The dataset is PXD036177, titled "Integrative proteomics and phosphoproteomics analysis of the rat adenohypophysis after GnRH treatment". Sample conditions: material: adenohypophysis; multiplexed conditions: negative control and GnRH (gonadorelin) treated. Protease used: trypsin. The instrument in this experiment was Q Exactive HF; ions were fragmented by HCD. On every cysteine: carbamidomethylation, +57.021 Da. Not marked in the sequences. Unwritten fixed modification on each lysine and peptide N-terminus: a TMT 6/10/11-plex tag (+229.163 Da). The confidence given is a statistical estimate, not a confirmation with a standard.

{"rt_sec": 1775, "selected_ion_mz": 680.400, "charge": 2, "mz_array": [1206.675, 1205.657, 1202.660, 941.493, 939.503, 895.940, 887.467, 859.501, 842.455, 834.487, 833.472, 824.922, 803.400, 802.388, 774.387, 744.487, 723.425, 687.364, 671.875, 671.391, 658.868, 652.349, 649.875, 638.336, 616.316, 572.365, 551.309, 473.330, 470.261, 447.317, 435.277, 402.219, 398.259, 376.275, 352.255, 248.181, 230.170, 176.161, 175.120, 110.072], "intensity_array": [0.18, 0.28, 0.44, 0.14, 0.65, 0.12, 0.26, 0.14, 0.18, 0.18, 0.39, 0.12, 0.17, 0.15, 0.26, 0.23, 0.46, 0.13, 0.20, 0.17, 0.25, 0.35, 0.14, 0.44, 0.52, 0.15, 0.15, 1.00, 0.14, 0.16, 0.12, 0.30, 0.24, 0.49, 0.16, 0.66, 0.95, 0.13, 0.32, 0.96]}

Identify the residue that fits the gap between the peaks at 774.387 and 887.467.
Delta = 113.080; match: leucine or isoleucine (L/I) (residue mass 113.084).

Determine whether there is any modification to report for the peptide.
Modifications to report: none.

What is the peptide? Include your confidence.
GDVDASLPK, very strong

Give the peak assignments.
- y2, 473.330
- whole tag, 230.170
- b4, 616.316
- y1, 376.275
- b2, 402.219
- b6, 774.387
- b7, 887.467
- y5, 744.487
- precursor-NH3(2+), 671.875
- precursor-H2O(2+), 671.391
- y6, 859.501
- b5, 687.364
Looks chimeric with: AGLTFNHEPPLSQNQR (3+, m/z 680.03): y1 175.120, b4 572.365, b6 833.472, y7 842.455, y8 939.503